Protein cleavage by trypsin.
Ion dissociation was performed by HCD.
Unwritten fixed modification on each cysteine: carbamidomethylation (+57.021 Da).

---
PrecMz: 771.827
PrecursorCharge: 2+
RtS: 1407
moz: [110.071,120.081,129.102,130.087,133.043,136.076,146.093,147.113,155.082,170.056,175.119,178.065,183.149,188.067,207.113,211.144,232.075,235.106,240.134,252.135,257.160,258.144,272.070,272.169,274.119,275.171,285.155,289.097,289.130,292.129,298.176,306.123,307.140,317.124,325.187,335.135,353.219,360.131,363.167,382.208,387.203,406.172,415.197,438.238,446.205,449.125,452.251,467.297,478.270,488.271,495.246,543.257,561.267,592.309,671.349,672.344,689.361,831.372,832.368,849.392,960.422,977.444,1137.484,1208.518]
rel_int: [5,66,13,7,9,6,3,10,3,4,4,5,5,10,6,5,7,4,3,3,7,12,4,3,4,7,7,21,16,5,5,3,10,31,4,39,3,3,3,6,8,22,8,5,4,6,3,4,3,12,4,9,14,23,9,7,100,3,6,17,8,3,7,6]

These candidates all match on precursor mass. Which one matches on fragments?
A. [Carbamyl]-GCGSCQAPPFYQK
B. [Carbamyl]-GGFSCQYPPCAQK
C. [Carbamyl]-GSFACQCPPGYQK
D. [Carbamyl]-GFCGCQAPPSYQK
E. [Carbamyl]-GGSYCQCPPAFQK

Answer: C ([Carbamyl]-GSFACQCPPGYQK).

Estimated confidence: confident
Peak assignments:
  120.081 Imm-F
  129.102 y1-18
  130.087 y1-17
  133.043 Imm-C(cam)
  136.076 Imm-Y
  147.113 y1
  155.082 internal-PG
  170.056 b2-18
  188.067 b2
  207.113 internal-SF-28
  232.075 internal-AC
  235.106 internal-SF
  252.135 internal-PPG
  257.160 y2-18
  258.144 y2-17
  275.171 y2
  289.097 internal-CQ
  292.129 internal-YQ
  307.140 a3
  317.124 b3-18
  335.135 b3
  360.131 internal-ACQ
  406.172 b4
  415.197 internal-PPGY
  438.238 y3
  446.205 internal-PGYQ
  449.125 internal-CQC
  543.257 internal-PPGYQ
  592.309 y5
  689.361 y6
  832.368 y7-17
  849.392 y7
  960.422 y8-17
  977.444 y8
  1137.484 y9
  1208.518 y10